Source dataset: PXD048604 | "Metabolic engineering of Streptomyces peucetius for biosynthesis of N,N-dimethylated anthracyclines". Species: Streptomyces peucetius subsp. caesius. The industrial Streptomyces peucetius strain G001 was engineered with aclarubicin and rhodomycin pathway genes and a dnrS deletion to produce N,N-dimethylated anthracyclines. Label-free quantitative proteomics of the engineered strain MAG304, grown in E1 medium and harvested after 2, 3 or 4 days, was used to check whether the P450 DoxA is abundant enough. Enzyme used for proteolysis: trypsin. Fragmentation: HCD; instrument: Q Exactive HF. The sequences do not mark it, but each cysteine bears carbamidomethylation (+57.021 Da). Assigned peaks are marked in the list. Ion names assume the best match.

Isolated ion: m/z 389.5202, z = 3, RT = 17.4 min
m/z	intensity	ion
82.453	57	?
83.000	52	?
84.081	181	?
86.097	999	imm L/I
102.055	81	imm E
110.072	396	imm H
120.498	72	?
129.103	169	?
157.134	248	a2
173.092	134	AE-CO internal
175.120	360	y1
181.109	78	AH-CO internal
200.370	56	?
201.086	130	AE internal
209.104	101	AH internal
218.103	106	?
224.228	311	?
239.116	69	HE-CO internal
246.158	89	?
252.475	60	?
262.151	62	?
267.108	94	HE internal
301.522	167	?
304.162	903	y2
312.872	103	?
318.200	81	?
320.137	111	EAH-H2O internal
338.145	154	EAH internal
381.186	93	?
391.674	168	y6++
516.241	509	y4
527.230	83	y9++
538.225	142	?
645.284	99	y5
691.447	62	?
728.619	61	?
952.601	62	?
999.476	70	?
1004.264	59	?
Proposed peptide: LAEAHEPDER, probability 99%
Precursor error: +2.1 ppm; Matched intensity: 69%; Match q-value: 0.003